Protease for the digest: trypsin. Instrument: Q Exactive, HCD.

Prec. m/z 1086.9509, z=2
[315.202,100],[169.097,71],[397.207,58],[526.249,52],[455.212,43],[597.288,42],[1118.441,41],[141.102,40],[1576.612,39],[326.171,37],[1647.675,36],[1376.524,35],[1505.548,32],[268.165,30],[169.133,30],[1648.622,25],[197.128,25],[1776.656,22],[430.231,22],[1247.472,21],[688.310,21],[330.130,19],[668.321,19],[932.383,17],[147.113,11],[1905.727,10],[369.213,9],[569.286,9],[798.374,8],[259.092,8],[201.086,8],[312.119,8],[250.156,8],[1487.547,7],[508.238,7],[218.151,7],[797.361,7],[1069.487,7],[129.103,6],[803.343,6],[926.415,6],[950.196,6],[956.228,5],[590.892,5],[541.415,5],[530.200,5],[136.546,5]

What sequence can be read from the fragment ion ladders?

The precursor has m/z 1086.9509 and charge 2+, which gives a neutral mass of 2171.887 Da.

y ladder, starting at 19.018 for water plus a proton, read from the C-terminus:
y1 147.113: +128.095 = K
y2 218.151: +71.038 = A
y3 315.202: +97.051 = P
y4 430.231: +115.029 = D
y6 688.310: +258.079 = maybe E + E
y7 803.343: +115.033 = D
y8 932.383: +129.040 = E
y10 1118.441: +186.058 = tentatively A + D, or E + G, order unknown
y11 1247.472: +129.031 = E
y12 1376.524: +129.052 = E
y13 1505.548: +129.024 = E
y ion 1905.727: +400.179 = an unread stretch
Delta (MH+ - last y): 267.17 = an unread stretch

b series, N-terminal residue first, counted from a proton (1.007):
b2 169.097: +168.090 = tentatively A + P, order unknown
b3 268.165: +99.068 = V
b4 397.207: +129.042 = E
b5 526.249: +129.042 = E
b6 597.288: +71.039 = A
b7 668.321: +71.033 = A
b8 797.361: +129.040 = E
b9 926.415: +129.054 = E

So far the sequence reads [gap 168.090]VEEAAEEE[gap 186.058]ED[gap 258.079]DPAK, with masses in place of the unread parts.

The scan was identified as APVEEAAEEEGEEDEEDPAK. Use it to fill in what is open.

168.090 Da is AP, whose residues add up to 168.090.
186.058 Da is GE, whose residues add up to 186.064.
258.079 Da is EE, whose residues add up to 258.085.
The whole peptide comes to 2171.887 Da, against 2171.887 measured.

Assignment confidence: 99%
Explained peaks:
315.202,y3+
169.097,b2+
397.207,b4+
526.249,b5+
455.212,int(PVEE)
597.288,b6+
1118.441,y10+
141.102,a2+
1576.612,y14+
326.171,int(PVE)
1647.675,y15+
1376.524,y12+
1505.548,y13+
268.165,b3+
169.133,int(PV-CO)
197.128,int(PV)
430.231,y4+
1247.472,y11+
688.310,y6+
330.130,int(EEA)
668.321,b7+
932.383,y8+
147.113,y1+
1905.727,y17+
369.213,a4+
259.092,int(EE)
201.086,int(EA)
312.119,int(EEA-H2O)
250.156,b3-H2O+
1487.547,y13-H2O+
508.238,b5-H2O+
218.151,y2+
797.361,b8+
129.103,y1-H2O+
803.343,y7+
926.415,b9+